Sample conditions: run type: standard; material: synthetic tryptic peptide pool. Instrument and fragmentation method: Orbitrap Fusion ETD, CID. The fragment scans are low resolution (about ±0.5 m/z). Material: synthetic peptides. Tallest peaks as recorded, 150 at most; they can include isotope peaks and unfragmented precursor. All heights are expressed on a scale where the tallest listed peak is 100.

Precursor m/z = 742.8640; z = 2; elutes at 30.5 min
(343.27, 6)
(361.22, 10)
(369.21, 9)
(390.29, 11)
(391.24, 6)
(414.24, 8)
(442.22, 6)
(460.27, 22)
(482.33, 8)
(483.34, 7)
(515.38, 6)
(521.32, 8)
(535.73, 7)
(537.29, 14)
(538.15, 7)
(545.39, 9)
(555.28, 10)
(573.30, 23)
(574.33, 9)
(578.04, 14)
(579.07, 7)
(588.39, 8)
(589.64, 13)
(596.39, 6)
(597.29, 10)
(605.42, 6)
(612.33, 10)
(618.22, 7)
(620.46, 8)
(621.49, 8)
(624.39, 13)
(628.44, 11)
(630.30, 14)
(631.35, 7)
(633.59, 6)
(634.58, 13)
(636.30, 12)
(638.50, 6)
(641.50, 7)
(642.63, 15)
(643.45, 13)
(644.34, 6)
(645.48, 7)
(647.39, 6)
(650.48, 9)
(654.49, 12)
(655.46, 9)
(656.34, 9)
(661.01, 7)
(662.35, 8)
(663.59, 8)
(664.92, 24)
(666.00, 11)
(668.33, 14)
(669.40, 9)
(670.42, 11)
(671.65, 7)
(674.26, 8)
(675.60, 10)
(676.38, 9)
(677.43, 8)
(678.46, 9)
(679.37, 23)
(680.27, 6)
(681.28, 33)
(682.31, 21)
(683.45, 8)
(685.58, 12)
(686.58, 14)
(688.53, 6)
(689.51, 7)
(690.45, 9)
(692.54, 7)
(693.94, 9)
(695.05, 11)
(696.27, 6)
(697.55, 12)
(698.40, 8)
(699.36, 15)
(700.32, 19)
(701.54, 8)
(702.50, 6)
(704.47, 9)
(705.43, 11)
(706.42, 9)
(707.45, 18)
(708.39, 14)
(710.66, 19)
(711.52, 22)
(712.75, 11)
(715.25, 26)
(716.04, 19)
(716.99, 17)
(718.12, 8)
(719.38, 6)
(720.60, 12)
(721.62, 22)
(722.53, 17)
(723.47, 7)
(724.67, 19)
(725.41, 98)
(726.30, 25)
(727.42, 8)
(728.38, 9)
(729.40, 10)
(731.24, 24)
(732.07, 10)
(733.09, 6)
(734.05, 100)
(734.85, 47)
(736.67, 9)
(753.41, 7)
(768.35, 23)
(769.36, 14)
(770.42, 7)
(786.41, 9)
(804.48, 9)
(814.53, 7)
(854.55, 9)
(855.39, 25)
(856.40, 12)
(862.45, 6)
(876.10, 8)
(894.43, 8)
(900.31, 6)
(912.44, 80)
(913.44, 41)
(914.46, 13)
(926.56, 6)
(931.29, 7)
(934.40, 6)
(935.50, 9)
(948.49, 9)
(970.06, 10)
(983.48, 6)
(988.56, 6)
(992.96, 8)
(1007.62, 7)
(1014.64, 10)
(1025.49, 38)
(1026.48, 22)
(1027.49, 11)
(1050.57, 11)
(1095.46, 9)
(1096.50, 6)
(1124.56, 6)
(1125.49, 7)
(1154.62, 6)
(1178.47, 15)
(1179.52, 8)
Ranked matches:
* LSC[Carbamidomethyl]VIGSSGSFSQR: 0.99
PTMs: carbamidomethylation on C3; Monoisotopic mass: 1483.7089 Da; Precursor error: +3.0 ppm; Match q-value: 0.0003; Precursor neutral mass: 1483.713 Da; Order taken from the database: L1-C3, S12-R14
Ions assigned: 390.29 y3 | 537.29 y4 | 624.39 y5 | 681.28 y6 | 768.35 y7 | 855.39 y8 | 912.44 y9 | 1025.49 y10 | 1124.56 y11 | 361.22 b3 | 460.27 b4 | 573.30 b5 | 630.30 b6 | 804.48 b8 | 948.49 b10 | 1095.46 b11 | 894.43 y9-H2O | 442.22 b4-H2O | 555.28 b5-H2O | 612.33 b6-H2O | 699.36 b7-H2O | 786.41 b8-H2O | 734.05 precursor-H2O++ | 574.33 b5 iso1 | 631.35 b6 iso1 | 769.36 y7 iso1 | 856.40 y8 iso1 | 913.44 y9 iso1 | 1026.48 y10 iso1 | 1096.50 b11 iso1